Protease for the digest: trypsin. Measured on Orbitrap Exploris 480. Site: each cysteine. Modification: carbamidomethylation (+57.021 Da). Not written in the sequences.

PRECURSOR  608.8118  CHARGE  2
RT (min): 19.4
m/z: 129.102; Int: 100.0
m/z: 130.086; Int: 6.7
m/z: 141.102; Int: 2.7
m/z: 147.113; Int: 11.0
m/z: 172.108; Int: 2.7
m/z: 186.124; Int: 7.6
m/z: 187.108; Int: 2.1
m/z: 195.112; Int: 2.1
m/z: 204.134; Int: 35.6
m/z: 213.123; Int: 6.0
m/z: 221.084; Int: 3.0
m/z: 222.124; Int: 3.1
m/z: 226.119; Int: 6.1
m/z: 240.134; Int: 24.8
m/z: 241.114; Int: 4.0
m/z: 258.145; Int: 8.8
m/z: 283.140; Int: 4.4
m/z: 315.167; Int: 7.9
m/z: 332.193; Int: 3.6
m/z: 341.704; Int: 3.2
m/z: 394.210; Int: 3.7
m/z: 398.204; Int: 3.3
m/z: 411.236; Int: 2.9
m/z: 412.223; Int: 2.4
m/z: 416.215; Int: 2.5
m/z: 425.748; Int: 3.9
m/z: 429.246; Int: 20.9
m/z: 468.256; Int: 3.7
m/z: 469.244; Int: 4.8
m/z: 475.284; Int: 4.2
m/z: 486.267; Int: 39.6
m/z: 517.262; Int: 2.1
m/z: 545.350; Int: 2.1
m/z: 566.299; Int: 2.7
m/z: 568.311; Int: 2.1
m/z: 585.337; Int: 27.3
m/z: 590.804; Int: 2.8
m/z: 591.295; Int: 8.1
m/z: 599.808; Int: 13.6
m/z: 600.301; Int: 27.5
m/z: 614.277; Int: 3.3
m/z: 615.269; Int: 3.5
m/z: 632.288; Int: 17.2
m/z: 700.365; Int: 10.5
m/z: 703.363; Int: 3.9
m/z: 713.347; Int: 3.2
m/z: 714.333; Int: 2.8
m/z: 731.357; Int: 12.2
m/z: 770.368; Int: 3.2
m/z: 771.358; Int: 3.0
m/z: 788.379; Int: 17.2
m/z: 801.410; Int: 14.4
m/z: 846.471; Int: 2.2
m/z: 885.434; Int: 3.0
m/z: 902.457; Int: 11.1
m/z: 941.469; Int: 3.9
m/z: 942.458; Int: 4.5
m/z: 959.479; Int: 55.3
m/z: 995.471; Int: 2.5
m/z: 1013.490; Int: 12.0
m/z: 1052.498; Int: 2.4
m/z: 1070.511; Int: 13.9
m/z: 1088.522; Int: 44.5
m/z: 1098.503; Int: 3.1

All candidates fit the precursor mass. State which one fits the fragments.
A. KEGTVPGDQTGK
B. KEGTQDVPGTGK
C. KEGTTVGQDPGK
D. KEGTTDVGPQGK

(D)
b and y ion matches: 11 for A, 11 for B, 13 for C and 21 for D.

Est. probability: 99%
Fragment ions: 129.102 y1-H2O, 130.086 y1-NH3, 147.113 y1, 186.124 y2-H2O, 187.108 y2-NH3, 204.134 y2, 226.119 internal PQ, 240.134 b2-H2O, 258.145 b2, 283.140 internal GPQ, 315.167 b3, 332.193 y3, 398.204 b4-H2O, 411.236 y4-H2O, 412.223 y4-NH3, 416.215 b4, 429.246 y4, 469.244 y5-NH3, 486.267 y5, 517.262 b5, 568.311 y6-NH3, 585.337 y6, 599.808 precursor-H2O(2+), 600.301 precursor-NH3(2+), 614.277 b6-H2O, 632.288 b6, 700.365 y7, 703.363 a7, 713.347 b7-H2O, 714.333 b7-NH3, 731.357 b7, 770.368 b8-H2O, 771.358 b8-NH3, 788.379 b8, 801.410 y8, 885.434 b9, 902.457 y9, 941.469 y10-H2O, 942.458 y10-NH3, 959.479 y10, 995.471 b10-H2O, 1013.490 b10, 1052.498 b11-H2O, 1070.511 b11, 1088.522 y11